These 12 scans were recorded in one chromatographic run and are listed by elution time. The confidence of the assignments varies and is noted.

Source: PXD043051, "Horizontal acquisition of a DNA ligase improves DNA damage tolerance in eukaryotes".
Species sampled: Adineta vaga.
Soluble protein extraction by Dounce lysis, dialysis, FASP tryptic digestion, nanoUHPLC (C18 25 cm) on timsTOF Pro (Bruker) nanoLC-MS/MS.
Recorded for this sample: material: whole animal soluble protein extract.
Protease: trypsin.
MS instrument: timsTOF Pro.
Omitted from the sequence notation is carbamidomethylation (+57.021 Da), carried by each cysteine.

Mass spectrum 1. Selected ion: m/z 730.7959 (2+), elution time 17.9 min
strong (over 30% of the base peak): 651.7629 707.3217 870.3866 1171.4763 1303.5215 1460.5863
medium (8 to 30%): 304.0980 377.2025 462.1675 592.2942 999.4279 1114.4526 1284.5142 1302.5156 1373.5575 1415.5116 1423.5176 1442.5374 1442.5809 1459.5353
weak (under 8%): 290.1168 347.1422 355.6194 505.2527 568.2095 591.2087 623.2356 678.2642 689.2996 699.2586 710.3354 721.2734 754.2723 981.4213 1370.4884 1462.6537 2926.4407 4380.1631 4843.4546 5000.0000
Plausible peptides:
1) SAMGDEYDSQTEK, probability 99%
Share of listed intensity explained: 67%
Fragment matches: y10 = 1171.4763, y7 = 870.3866, parent = 1460.5863, y11++ = 651.7629, y6 = 707.3217, y8 = 999.4279, y5 = 592.2942, y9 = 1114.4526, y11-H2O = 1284.5142, y12 = 1373.5575, internal MGD = 304.0980, b5 = 462.1675, y3 = 377.2025, y11 = 1302.5156, b7 = 754.2723, y8-H2O = 981.4213, b3 = 290.1168, b4 = 347.1422, b6 = 591.2087

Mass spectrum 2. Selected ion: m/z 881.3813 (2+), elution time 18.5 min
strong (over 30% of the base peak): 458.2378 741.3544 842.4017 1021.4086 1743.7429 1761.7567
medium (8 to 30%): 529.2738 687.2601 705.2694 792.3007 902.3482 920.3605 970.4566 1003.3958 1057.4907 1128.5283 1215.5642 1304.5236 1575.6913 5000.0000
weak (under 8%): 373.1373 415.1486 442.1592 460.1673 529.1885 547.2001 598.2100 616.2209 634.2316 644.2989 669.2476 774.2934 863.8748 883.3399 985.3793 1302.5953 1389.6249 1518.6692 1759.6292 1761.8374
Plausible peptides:
1) DAGESSSSTQAPDAPEGR, probability 99%
Share of listed intensity explained: 63%
Fragment matches: y7 = 741.3544, parent = 1761.7567, y4 = 458.2378, b11 = 1021.4086, y5 = 529.2738, b11-H2O = 1003.3958, y11 = 1128.5283, b14 = 1304.5236, y16 = 1575.6913, y12 = 1215.5642, b4 = 373.1373, b7-H2O = 616.2209, b6 = 547.2001, b5 = 460.1673, y13 = 1302.5953, b6-H2O = 529.1885, y14 = 1389.6249, b7 = 634.2316, y6 = 644.2989, b5-H2O = 442.1592, y15 = 1518.6692

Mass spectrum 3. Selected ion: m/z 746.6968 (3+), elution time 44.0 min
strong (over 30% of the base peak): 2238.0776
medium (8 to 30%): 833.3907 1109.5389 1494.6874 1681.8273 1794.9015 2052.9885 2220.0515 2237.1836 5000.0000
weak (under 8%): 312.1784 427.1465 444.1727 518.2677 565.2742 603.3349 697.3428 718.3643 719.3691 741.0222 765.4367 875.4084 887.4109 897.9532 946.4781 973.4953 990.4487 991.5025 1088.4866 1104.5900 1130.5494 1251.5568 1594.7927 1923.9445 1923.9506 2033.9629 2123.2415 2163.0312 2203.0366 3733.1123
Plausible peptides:
1) GQEEISKDIEYIDDKYHR, probability 99%
Share of listed intensity explained: 67%
Fragment matches: parent = 2238.0776, y16 = 2052.9885, y6 = 833.3907, y13 = 1681.8273, y8 = 1109.5389, y14 = 1794.9015, y7 = 946.4781, parent-NH3+++ = 741.0222, y15 = 1923.9445, y12 = 1594.7927, y2 = 312.1784, y4 = 603.3349, y17-H2O = 2163.0312, y14++ = 897.9532, b4-NH3 = 427.1465, b8 = 887.4109, b4 = 444.1727, y5 = 718.3643, b10++ = 565.2742

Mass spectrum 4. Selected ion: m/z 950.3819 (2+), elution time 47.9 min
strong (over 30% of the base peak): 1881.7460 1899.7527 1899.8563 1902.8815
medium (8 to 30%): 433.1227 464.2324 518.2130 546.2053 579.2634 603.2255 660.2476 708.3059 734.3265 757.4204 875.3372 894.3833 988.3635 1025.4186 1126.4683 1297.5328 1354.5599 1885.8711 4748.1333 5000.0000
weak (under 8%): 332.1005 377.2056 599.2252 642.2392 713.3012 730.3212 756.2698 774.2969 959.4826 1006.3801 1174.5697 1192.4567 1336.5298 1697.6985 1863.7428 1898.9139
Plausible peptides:
1) SDDDLGGNTMWEDSETK, probability 99%
Share of listed intensity explained: 64%
Fragment matches: parent = 1899.7527, y6 = 708.3059, b5 = 546.2053, y7 = 894.3833, b4 = 433.1227, y12 = 1354.5599, a5 = 518.2130, y5 = 579.2634, y8 = 1025.4186, y11 = 1297.5328, y4 = 464.2324, b9 = 875.3372, b6 = 603.2255, b10-H2O = 988.3635, y9 = 1126.4683, y13++ = 734.3265, b7 = 660.2476, b11 = 1192.4567, b8 = 774.2969, y3 = 377.2056, y15 = 1697.6985, b10 = 1006.3801, b7-H2O = 642.2392

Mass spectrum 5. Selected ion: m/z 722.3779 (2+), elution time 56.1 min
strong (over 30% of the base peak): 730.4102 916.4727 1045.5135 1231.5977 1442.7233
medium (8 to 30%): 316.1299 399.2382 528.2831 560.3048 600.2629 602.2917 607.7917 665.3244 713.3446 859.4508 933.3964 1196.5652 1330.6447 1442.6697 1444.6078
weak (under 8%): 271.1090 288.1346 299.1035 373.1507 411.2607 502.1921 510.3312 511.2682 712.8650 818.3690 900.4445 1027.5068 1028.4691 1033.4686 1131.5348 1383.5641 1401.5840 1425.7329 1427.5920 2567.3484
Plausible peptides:
1) IVWEGEGINEIGK, probability 99%
Share of listed intensity explained: 57%
Fragment matches: y11 = 1231.5977, y9 = 916.4727, y10 = 1045.5135, y7 = 730.4102, y11-NH3++ = 607.7917, y5 = 560.3048, b4 = 528.2831, b3 = 399.2382, internal WE = 316.1299, y8 = 859.4508, internal WEGE = 502.1921, internal WEG = 373.1507, y10-H2O = 1027.5068, internal WE-CO = 288.1346

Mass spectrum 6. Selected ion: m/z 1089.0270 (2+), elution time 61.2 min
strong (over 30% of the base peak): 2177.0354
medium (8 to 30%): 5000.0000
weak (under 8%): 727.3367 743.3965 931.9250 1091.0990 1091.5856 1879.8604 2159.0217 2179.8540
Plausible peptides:
1) TPVWNEETQSYVLNFHGR, probability 60%
Fragment matches: parent = 2177.0354, y15 = 1879.8604, y6 = 743.3965, y15-NH3++ = 931.9250, b6 = 727.3367

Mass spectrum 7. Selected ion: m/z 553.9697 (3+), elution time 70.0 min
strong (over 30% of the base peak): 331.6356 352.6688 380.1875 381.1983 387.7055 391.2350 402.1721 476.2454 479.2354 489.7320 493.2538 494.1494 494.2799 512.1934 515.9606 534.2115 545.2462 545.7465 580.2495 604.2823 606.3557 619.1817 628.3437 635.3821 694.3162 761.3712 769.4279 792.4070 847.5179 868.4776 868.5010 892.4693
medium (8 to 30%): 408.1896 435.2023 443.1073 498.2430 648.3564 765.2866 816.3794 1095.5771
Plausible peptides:
1) LEHLIYVNTWFPK, probability 90%
Share of listed intensity explained: 28%
Fragment matches: b6 = 769.4279, y6 = 792.4070, y3 = 391.2350, b3 = 380.1875, b5 = 606.3557, y6-H2O++ = 387.7055, b7 = 868.5010, internal TWF = 435.2023

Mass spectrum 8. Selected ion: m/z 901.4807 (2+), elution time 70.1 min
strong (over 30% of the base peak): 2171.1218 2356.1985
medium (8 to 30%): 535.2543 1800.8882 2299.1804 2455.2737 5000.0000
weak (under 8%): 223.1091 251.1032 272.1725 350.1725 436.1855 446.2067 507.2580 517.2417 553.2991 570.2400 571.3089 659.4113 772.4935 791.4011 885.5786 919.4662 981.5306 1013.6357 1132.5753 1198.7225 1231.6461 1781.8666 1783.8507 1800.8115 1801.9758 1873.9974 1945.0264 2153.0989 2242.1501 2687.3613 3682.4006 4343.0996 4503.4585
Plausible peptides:
1) INETIVNVQSFVADPR, probability 90%
Share of listed intensity explained: 7%
Fragment matches: y10 = 1132.5753, y2 = 272.1725, y7 = 791.4011, y11 = 1231.6461, y8 = 919.4662, b5-H2O = 553.2991, b5 = 571.3089

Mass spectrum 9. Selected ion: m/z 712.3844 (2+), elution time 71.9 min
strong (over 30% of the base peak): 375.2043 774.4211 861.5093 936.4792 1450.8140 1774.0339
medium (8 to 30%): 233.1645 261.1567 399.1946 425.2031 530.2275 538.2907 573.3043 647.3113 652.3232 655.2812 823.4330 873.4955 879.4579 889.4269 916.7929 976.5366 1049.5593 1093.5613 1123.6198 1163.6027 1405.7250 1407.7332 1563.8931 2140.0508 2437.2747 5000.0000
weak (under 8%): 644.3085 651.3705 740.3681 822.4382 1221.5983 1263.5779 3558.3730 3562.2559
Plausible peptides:
1) FLNIGGGLNIDYK, probability 99%
Share of listed intensity explained: 40%
Fragment matches: y9 = 936.4792, b3 = 375.2043, y8 = 879.4579, y11 = 1163.6027, y10 = 1049.5593, y3 = 425.2031, y5 = 652.3232, y4 = 538.2907, b2 = 261.1567, a2 = 233.1645, y11-H2O++ = 573.3043, y7 = 822.4382

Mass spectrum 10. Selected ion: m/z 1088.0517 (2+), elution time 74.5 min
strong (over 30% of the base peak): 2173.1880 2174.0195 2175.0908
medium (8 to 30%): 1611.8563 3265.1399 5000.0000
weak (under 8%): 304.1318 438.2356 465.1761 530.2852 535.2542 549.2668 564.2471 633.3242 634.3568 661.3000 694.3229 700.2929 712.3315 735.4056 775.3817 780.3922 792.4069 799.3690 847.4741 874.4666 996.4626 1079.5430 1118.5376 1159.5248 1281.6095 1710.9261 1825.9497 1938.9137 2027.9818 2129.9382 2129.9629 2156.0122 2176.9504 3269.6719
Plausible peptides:
1) YWDVPPVGFEHITPVQYK, probability 90%
Share of listed intensity explained: 39%
Fragment matches: parent = 2175.0908, y14 = 1611.8563, b3 = 465.1761, b4 = 564.2471, y5 = 634.3568, y16 = 1825.9497, y3 = 438.2356, parent-NH3++ = 1079.5430, y15 = 1710.9261, b5 = 661.3000, y6 = 735.4056

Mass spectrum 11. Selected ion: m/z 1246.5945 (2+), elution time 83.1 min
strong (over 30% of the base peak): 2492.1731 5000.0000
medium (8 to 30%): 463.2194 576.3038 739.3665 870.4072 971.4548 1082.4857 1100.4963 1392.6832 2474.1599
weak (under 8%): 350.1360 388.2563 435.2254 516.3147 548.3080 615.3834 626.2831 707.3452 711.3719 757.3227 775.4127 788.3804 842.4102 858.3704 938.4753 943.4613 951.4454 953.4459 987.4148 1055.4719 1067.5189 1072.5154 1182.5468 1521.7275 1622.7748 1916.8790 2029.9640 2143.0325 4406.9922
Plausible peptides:
1) GYEIIYMTEPIDEYCVQQLK, probability 99%
Share of listed intensity explained: 67%
Fragment matches: parent = 2492.1731, y11 = 1392.6832, b5 = 576.3038, b6 = 739.3665, b7 = 870.4072, b4 = 463.2194, b9-H2O = 1082.4857, b9 = 1100.4963, b8 = 971.4548, b3 = 350.1360, y4 = 516.3147, y15 = 1916.8790, y6 = 775.4127, y9 = 1182.5468, y16 = 2029.9640, y12 = 1521.7275, y13 = 1622.7748, b8-H2O = 953.4459, y7 = 938.4753, a6 = 711.3719, y17 = 2143.0325, a5 = 548.3080, a7 = 842.4102, y8 = 1067.5189, y5 = 615.3834, y3 = 388.2563, a8 = 943.4613, a4 = 435.2254

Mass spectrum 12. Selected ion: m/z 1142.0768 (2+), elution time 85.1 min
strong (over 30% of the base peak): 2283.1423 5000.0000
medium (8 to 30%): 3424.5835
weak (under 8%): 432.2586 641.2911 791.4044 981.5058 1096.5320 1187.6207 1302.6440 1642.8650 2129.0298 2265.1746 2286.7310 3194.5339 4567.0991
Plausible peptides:
1) SIGYYGVQIDPWLPFDKER, probability 90%
Share of listed intensity explained: 60%
Fragment matches: parent = 2283.1423, y6 = 791.4044, y9 = 1187.6207, b10 = 1096.5320, y10 = 1302.6440, b9 = 981.5058, y3 = 432.2586, b6 = 641.2911, y13 = 1642.8650